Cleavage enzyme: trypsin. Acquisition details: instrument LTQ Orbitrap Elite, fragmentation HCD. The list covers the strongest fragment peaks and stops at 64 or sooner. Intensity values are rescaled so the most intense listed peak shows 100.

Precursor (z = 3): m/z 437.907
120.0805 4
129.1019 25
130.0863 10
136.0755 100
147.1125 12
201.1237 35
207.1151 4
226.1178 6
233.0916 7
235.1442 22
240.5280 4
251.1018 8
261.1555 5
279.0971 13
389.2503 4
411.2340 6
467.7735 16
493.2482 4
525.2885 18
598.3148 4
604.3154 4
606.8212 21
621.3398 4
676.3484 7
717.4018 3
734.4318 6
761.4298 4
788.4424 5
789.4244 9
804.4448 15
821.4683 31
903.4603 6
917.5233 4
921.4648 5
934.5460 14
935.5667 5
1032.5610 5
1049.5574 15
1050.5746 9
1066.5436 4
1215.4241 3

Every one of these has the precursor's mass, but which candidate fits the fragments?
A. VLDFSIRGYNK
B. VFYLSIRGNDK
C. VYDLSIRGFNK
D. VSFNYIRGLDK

C: VYDLSIRGFNK.

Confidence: 0.99
Peak labels:
120.0805 → immonium F
129.1019 → y1-18
130.0863 → y1-17
136.0755 → immonium Y
147.1125 → y1
201.1237 → int(LS)
235.1442 → a2
251.1018 → int(YD-28)
261.1555 → y2
279.0971 → int(YD)
411.2340 → y7(2+)
467.7735 → y8(2+)
525.2885 → y9(2+)
598.3148 → y10-17(2+)
604.3154 → y5-17
606.8212 → y10(2+)
621.3398 → y5
717.4018 → y6-17
734.4318 → y6
804.4448 → y7-17
821.4683 → y7
917.5233 → y8-17
934.5460 → y8
1049.5574 → y9